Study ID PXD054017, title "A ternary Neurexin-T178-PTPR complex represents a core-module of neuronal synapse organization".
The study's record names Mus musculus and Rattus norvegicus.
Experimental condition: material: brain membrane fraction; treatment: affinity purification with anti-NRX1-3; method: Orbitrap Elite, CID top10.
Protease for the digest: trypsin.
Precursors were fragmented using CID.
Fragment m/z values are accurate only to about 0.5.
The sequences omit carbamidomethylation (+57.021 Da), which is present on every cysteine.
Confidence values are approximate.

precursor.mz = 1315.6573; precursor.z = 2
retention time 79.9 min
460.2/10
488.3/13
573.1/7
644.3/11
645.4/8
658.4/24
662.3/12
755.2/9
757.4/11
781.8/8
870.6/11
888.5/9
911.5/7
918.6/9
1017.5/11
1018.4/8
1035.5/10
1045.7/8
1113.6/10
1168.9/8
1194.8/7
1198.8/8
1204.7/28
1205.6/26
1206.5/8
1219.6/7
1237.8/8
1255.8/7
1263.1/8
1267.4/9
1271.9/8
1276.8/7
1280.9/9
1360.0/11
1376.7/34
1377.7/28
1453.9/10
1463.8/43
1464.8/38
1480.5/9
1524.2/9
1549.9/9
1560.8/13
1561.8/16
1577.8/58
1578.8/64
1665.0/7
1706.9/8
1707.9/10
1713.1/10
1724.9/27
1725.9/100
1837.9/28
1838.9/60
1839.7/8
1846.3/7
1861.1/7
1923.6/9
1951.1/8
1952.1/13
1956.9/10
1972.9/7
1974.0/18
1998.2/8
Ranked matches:
1. TTSADGFILFNSGDGNDFIAVELVK (confidence 0.90)
Modified residues: none | Molecular formula: C118H180N28O40 | Monoisotopic mass: 2629.2912 Da | Neutral mass: 2629.300 Da | Stretches of unproven order: T1-F7, G13-D14, G15-D17, F18-I19, A20-V21, E22-K25
Fragment ions:
* 488.3 = y4
* 658.4 = y6
* 662.3 = b7-H2O
* 888.5 = b9-H2O
* 918.6 = y8
* 1035.5 = b10-H2O
* 1204.7 = y11
* 1205.6 = y11 iso1
* 1376.7 = y13
* 1377.7 = y13 iso1
* 1463.8 = y14
* 1464.8 = y14 iso1
* 1560.8 = y15-NH3
* 1577.8 = y15
* 1578.8 = y15 iso1
* 1706.9 = y16-H2O
* 1707.9 = y16-NH3
* 1724.9 = y16
* 1837.9 = y17
* 1951.1 = y18
* 1972.9 = b19